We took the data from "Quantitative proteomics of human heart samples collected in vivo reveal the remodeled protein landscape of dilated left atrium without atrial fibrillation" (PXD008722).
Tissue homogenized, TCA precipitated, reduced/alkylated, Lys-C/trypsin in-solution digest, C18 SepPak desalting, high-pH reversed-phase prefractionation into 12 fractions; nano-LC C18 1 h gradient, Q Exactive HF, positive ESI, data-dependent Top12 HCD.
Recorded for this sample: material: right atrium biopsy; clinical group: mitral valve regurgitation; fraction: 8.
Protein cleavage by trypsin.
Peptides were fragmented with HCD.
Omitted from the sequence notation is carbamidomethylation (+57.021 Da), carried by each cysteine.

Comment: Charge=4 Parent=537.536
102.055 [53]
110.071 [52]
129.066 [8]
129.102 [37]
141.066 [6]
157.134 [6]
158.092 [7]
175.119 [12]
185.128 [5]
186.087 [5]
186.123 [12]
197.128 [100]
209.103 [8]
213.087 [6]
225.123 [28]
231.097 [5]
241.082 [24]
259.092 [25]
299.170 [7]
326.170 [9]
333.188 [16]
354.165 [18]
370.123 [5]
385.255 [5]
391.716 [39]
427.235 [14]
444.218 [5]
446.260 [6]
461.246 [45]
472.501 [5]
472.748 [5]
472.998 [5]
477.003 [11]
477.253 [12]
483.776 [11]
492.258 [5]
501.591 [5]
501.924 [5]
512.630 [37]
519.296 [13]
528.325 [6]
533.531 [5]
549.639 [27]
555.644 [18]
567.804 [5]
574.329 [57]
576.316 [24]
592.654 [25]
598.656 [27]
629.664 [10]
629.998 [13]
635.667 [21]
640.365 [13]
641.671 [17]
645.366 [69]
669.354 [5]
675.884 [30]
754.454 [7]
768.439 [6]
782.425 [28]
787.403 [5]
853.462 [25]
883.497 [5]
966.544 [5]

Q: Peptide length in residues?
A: Peptide length = 20 residues.

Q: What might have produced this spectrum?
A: [Gln->pyro-Glu]-QLEEEGKAKNALAHALQSAR (99%)

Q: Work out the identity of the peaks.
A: 197.128 [a2], 645.366 [y6], 574.329 [y5], 102.055 [immonium E], 110.071 [immonium H], 461.246 [y4], 391.716 [y7^2], 512.630 [y15^3], 675.884 [y13^2], 225.123 [b2], 782.425 [y7], 598.656 [y17^3], 853.462 [y8], 259.092 [EE internal], 241.082 [EE-18 internal], 576.316 [y11^2], 354.165 [b3], 555.644 [y16^3], 641.671 [y18^3], 333.188 [y3], 427.235 [y8^2], 640.365 [y12^2], 519.296 [y10^2], 175.119 [y1], 186.123 [GK internal], 483.776 [y9^2], 326.170 [a3], 209.103 [AH internal], 158.092 [y1-17], 299.170 [NAL internal], 768.439 [y15^2], 157.134 [AL-28 internal], 385.255 [GKAK internal], 186.087 [NA internal], 501.924 [b14^3 13C], 787.403 [b15^2], 231.097 [EE-28 internal], 501.591 [b14^3], 185.128 [AL internal], 567.804 [y11-17^2], 966.544 [y9], 444.218 [y4-17]

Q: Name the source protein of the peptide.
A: Myosin-6 (MYH6, P13533), residues 1320 to 1339.

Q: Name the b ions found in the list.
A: b2, b3, b14 and b15.